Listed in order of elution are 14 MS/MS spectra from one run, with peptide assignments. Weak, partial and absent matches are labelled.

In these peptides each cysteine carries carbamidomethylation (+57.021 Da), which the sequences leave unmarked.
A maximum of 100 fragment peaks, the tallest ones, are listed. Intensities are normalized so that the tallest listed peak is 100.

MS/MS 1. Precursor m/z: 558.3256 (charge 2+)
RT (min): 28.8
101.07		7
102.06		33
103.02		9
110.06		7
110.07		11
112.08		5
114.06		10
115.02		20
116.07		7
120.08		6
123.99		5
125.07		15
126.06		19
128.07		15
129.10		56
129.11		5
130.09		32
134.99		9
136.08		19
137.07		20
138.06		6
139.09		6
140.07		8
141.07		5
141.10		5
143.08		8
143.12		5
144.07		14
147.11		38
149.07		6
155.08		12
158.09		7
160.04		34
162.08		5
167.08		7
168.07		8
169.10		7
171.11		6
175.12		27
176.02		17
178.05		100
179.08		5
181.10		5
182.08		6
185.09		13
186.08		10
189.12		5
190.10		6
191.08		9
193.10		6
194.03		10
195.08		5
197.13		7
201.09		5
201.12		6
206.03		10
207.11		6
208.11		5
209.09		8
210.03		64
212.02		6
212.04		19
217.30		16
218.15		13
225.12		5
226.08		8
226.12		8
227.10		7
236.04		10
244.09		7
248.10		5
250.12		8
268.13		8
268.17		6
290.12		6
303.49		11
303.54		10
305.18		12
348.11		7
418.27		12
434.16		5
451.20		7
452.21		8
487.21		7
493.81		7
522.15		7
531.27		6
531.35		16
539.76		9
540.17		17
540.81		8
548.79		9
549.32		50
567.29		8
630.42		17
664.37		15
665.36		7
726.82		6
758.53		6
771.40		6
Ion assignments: 147.11 is y1, 218.15 is y2, 305.18 is y3, 418.27 is y4, 531.35 is y5, 630.42 is y6, 758.53 is y7, 493.81 is y9++, 244.09 is b2, 129.10 is y1-H2O, 130.09 is y1-NH3, 201.12 is y2-NH3, 226.08 is b2-H2O, 567.29 is b5-H2O, 102.06 is a1, 549.32 is parent-H2O++
Match: ENNKVILSAK
P(correct): 99%
Could also be: none close

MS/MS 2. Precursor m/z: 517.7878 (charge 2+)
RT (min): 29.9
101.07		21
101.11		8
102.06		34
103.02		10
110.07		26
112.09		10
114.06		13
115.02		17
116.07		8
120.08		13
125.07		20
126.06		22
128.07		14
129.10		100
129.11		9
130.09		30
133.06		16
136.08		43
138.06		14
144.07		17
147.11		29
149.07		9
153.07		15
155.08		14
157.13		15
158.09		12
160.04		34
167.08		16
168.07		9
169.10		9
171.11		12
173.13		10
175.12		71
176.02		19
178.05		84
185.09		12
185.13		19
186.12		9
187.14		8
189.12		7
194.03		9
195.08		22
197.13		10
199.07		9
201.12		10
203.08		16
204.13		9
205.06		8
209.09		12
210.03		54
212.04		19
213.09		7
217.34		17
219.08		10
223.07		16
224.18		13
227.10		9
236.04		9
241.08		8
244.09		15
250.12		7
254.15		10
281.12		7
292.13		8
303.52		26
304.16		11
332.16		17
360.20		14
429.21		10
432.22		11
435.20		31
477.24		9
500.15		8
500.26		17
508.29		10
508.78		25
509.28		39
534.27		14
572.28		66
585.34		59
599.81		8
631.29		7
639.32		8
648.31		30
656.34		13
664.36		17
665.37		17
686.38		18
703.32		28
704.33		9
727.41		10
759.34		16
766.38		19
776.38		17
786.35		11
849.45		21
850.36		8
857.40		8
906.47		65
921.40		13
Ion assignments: 175.12 is y1, 585.34 is y5, 686.38 is y6, 849.45 is y7, 906.47 is y8, 186.12 is b2, 158.09 is y1-NH3, 169.10 is b2-NH3, 332.16 is b3-NH3, 432.22 is b4-H2O, 101.11 is a1, 508.78 is parent-H2O++, 102.06 is immonium E, 112.09 is immonium R-NH3, 129.11 is immonium R, 136.08 is immonium Y
Match: KGYTPEAIR
P(correct): 90%
Could also be: none close
Probably mixed in: IAM(ox)MPDNAR [z=2] - 185.13 is b2, 360.20 is y3, 572.28 is y5, 703.32 is y6, 850.36 is y7, 921.40 is y8

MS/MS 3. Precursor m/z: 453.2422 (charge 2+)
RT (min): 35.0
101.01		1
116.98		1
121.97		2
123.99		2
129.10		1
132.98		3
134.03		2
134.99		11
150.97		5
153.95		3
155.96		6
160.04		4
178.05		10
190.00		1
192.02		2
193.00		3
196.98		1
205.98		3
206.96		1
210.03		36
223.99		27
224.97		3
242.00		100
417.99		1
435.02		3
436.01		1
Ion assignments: 129.10 is y1-H2O
Match: AMQTVLDK
P(correct): 50%
Could also be: none close

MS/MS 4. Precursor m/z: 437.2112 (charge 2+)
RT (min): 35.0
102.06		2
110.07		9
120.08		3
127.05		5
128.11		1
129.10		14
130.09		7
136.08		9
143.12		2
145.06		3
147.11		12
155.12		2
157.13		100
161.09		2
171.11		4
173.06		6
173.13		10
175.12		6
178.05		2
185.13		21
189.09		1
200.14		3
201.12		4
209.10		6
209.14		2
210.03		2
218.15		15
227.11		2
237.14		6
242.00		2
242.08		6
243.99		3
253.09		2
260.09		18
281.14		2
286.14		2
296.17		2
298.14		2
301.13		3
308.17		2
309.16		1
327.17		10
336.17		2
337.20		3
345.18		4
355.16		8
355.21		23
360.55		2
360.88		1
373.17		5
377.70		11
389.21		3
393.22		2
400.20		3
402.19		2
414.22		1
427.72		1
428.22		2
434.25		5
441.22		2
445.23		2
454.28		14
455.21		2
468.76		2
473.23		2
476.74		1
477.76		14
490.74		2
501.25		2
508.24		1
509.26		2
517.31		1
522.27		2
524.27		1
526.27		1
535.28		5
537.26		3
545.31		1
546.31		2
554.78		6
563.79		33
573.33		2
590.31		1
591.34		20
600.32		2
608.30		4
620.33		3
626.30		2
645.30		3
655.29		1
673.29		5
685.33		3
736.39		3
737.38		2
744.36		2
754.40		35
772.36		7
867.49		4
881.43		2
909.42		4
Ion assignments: no ion series assigned
Match: unidentified
A peptide near this m/z would explain some peaks: ALGDSIYHVHAK [z=3] - 147.11 is y1, 185.13 is b2, 218.15 is y2, 355.21 is y3, 454.28 is y4, 591.34 is y5, 754.40 is y6, 867.49 is y7

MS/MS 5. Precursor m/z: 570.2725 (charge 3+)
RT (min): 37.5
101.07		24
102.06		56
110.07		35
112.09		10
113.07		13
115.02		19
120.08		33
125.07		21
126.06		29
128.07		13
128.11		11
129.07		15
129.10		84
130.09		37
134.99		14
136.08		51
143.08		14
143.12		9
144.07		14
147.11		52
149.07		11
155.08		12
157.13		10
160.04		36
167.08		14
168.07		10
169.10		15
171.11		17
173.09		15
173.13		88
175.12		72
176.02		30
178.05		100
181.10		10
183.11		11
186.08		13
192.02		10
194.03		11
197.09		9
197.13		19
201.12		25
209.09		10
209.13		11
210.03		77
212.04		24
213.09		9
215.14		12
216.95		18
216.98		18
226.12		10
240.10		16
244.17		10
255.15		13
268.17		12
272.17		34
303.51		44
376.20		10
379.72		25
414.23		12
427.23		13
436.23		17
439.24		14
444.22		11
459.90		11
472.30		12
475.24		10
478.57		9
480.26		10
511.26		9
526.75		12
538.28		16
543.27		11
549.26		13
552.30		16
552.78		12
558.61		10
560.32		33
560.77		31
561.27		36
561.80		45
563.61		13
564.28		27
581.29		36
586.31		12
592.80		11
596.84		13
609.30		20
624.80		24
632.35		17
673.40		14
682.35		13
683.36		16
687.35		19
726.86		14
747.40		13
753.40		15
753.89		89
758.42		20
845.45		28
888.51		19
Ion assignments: no ion series assigned
Match: unidentified

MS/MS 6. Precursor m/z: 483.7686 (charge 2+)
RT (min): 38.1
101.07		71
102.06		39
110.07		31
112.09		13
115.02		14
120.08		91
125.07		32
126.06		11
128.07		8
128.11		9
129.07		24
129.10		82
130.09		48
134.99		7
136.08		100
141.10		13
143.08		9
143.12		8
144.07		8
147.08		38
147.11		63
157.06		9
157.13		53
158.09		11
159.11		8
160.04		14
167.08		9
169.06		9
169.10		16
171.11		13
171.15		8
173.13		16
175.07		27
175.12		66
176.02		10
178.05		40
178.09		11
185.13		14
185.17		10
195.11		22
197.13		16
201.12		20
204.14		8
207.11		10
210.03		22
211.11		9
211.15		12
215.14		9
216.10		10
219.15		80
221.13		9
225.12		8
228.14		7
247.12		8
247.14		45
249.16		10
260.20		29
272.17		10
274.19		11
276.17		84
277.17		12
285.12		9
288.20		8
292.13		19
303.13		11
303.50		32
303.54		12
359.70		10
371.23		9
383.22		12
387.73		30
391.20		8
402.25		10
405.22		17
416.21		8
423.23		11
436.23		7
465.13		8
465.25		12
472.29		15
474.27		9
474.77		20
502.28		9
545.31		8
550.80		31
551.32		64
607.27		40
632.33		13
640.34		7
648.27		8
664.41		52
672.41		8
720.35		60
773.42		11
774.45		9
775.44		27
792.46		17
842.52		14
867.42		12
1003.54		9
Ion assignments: 147.11 is y1, 260.20 is y2, 551.32 is y4, 276.17 is y4++, 664.41 is y5, 792.46 is y6, 175.07 is b2, 303.13 is b3, 416.21 is b4, 129.10 is y1-H2O, 130.09 is y1-NH3, 371.23 is y3-NH3, 775.44 is y6-NH3, 157.06 is b2-H2O, 285.12 is b3-H2O, 147.08 is a2, 474.77 is parent-H2O++, 405.22 is internal-QLY, 101.07 is immonium Q, 136.08 is immonium Y
Match: SSQLYQLK
P(correct): 65%
Could also be: none close

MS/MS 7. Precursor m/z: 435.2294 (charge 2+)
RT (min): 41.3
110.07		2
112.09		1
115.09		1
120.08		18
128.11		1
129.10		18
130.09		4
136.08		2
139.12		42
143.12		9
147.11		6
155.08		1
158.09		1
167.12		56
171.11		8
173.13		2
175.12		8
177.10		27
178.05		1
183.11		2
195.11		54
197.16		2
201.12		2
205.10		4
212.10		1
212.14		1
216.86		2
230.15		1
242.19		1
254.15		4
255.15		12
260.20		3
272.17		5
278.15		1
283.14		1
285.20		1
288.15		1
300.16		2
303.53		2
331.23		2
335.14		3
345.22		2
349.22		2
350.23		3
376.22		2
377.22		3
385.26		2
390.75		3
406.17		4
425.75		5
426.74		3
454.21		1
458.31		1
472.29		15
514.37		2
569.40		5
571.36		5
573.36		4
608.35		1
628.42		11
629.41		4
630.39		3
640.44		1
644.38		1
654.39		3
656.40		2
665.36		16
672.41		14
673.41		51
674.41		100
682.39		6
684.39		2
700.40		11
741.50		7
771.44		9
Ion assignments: 147.11 is y1, 260.20 is y2, 331.23 is y3, 665.36 is y6, 205.10 is b2, 129.10 is y1-H2O, 130.09 is y1-NH3, 242.19 is y2-H2O, 177.10 is a2, 120.08 is immonium F, 136.08 is immonium Y
Match: GFGNYALK
P(correct): 80%
Could also be: none close

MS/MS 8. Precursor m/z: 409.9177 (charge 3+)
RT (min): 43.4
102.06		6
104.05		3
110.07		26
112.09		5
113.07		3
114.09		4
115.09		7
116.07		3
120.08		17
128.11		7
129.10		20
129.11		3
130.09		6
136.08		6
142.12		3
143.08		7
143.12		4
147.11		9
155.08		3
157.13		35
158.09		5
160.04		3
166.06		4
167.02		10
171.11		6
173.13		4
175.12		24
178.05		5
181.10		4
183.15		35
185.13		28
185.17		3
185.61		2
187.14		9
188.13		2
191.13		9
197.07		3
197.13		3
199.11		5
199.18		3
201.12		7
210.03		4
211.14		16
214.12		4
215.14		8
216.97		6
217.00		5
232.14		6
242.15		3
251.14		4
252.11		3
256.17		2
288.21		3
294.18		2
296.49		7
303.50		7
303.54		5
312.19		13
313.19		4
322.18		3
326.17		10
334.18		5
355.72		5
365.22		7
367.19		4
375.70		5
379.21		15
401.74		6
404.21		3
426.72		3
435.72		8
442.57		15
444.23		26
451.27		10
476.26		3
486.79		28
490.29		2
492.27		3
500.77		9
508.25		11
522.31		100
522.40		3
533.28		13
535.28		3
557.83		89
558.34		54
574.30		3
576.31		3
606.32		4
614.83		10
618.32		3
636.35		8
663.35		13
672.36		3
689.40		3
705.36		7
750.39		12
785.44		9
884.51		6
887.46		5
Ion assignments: 175.12 is y1, 322.18 is y2, 533.28 is y4, 401.74 is y6++, 451.27 is y7++, 486.79 is y8++, 522.31 is y9++, 557.83 is y10++, 185.13 is b2, 256.17 is b3, 158.09 is y1-NH3, 672.36 is y5-NH3, 785.44 is y6-NH3, 884.51 is y7-NH3, 157.13 is a2, 214.12 is internal-AAA, 242.15 is internal-AAV, 112.09 is immonium R-NH3, 120.08 is immonium F, 129.11 is immonium R
Match: LAAAVLRPNFR
P(correct): 99%
Could also be: none close
Probably mixed in: PLTPLDIHNKEFGR [z=4] - 211.14 is b2, 232.14 is y2, 312.19 is b3, 379.21 is y3, 508.25 is y4, 636.35 is y5, 750.39 is y6

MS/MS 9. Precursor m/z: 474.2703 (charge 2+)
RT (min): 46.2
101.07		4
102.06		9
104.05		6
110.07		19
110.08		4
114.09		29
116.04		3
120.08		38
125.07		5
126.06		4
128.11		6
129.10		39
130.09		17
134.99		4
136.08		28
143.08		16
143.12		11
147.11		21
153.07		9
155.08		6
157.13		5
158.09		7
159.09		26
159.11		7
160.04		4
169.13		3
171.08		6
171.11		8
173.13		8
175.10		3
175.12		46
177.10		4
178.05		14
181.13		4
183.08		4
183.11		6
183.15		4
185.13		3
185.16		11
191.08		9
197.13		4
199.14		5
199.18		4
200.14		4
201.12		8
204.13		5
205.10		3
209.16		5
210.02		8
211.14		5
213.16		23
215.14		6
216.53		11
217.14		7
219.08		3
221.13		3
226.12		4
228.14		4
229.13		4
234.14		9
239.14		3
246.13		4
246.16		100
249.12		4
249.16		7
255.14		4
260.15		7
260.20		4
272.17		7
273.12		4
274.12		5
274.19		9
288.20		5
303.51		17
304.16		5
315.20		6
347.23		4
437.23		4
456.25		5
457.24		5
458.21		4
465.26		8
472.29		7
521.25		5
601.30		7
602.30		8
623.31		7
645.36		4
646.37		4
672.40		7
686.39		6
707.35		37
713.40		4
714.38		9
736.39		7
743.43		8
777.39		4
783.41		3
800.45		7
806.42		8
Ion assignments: no ion series assigned
Match: unknown

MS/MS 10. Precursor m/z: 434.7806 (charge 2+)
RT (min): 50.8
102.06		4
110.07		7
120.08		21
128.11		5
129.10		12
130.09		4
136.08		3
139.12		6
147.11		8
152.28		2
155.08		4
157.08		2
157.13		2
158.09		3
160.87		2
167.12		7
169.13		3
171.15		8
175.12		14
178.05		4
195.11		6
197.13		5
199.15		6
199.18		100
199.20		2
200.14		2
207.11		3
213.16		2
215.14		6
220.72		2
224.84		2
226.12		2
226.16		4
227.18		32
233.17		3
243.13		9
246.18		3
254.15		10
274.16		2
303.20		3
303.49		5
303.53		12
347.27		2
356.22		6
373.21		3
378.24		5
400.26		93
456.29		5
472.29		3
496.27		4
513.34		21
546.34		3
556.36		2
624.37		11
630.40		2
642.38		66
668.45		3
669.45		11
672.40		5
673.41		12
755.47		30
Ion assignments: 147.11 is y1, 246.18 is y2, 303.20 is y3, 400.26 is y4, 513.34 is y5, 642.38 is y6, 755.47 is y7, 378.24 is y7++, 227.18 is b2, 356.22 is b3, 129.10 is y1-H2O, 130.09 is y1-NH3, 624.37 is y6-H2O, 199.18 is a2, 155.08 is internal-PG, 215.14 is internal-LE-CO, 243.13 is internal-LE, 254.15 is internal-PGV, 102.06 is immonium E
Match: LLEIPGVK
P(correct): 98%
Could also be: none close

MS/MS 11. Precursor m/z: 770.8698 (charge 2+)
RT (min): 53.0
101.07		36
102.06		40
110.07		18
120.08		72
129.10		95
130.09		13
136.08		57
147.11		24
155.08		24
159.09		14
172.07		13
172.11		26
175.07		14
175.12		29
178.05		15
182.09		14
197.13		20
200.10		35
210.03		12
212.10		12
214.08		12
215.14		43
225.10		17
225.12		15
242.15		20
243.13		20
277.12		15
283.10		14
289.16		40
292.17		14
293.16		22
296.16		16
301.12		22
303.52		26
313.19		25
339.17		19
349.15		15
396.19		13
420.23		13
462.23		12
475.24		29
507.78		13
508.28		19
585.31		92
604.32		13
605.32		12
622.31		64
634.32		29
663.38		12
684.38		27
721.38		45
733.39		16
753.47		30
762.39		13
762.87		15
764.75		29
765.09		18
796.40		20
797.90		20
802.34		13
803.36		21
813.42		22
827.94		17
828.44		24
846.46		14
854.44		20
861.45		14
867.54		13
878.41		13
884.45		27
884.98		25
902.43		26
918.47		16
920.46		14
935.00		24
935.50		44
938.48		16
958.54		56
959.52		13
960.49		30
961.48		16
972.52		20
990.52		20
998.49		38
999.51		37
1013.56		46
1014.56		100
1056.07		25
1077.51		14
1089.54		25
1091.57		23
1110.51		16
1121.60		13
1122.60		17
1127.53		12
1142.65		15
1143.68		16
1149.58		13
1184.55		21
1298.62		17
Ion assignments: 175.12 is y1, 289.16 is y3, 475.24 is y4, 622.31 is y5, 721.38 is y6, 884.45 is y7, 998.49 is y8, 1127.53 is y9, 1184.55 is y10, 243.13 is b2, 1110.51 is y9-NH3, 225.12 is b2-H2O, 339.17 is b3-H2O, 396.19 is b4-H2O, 802.34 is b7-H2O, 102.06 is a1, 215.14 is a2, 283.10 is internal-NGE-H2O, 301.12 is internal-NGE, 120.08 is immonium F, 136.08 is immonium Y, 159.09 is immonium W
Match: ELNGENYVFWGGR
P(correct): 99%
Could also be: none close

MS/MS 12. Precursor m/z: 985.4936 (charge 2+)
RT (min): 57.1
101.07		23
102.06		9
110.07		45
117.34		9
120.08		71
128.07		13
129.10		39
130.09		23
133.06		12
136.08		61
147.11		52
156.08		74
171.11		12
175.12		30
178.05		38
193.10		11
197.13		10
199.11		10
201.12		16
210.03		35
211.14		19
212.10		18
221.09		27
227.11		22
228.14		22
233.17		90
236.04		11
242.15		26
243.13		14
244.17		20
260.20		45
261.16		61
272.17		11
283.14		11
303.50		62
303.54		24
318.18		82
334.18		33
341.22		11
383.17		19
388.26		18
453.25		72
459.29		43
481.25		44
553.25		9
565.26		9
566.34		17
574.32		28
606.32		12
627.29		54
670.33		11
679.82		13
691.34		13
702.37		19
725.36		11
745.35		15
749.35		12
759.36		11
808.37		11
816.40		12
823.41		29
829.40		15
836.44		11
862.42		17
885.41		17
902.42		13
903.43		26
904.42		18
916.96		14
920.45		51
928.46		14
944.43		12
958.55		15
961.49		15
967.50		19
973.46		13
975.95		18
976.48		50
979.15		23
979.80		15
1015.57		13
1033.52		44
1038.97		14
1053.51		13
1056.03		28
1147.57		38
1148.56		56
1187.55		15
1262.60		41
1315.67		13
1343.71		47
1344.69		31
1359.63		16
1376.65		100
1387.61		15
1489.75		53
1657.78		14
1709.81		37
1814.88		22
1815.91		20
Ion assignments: no ion series assigned
Match: no confident match

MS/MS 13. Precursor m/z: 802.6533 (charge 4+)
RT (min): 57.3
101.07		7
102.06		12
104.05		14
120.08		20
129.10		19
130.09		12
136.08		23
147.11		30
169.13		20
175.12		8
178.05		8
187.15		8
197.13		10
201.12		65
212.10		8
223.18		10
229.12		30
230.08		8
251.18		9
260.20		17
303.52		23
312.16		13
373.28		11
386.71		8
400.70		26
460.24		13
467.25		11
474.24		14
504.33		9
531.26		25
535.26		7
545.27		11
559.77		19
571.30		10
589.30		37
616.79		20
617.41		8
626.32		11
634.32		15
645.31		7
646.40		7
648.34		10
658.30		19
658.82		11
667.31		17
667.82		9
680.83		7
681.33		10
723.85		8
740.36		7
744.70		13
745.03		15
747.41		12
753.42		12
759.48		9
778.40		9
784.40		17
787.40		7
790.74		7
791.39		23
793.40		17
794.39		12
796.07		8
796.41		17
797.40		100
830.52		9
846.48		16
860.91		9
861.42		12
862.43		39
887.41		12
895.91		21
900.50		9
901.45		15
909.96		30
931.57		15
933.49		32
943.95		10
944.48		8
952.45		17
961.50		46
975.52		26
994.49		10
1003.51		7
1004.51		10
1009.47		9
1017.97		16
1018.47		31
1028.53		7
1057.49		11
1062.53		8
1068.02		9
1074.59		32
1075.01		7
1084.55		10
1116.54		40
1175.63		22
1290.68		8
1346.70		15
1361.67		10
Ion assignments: 147.11 is y1, 933.49 is y7, 467.25 is y7++, 1062.53 is y8, 1175.63 is y9, 1361.67 is y11, 681.33 is y11++, 797.40 is y13++, 745.03 is y19+++, 229.12 is b2, 862.43 is b7, 975.52 is b8, 129.10 is y1-H2O, 130.09 is y1-NH3, 201.12 is a2, 101.07 is immonium Q, 102.06 is immonium E, 104.05 is immonium M, 136.08 is immonium Y
Match: DIVDKYQIPIDSINTMADLEPWM(ox)EKVK
P(correct): 90%
Could also be: none close

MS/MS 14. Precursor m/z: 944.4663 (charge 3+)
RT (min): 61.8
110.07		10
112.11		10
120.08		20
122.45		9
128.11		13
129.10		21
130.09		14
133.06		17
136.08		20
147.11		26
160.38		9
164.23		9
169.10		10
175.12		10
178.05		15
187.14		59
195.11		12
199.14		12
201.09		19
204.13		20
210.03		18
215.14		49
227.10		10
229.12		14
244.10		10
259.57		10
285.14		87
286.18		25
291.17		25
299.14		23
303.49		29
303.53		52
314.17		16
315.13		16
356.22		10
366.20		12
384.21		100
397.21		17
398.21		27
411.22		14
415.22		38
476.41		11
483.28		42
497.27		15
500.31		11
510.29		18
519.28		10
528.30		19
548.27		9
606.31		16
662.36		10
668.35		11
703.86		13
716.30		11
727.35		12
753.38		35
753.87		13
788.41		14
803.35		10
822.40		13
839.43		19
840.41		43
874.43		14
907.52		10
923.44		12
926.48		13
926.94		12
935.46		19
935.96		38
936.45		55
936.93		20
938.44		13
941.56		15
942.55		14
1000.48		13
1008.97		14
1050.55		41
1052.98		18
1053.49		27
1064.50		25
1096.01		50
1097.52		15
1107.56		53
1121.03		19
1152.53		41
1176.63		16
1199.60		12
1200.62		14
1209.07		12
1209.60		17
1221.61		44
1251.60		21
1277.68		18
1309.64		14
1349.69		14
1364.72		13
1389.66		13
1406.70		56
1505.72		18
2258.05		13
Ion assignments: no ion series assigned
Match: unidentified

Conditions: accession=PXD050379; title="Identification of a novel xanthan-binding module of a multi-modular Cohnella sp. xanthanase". Taxonomy: Cohnella sp. Sample conditions: strain: 56 VKM B-36720; genome: JAZDQE000000000; material: culture supernatant (secretome); extract: in-gel tryptic digest. Cleaved with trypsin. Mass spectrometer Q Exactive HF, fragmentation HCD.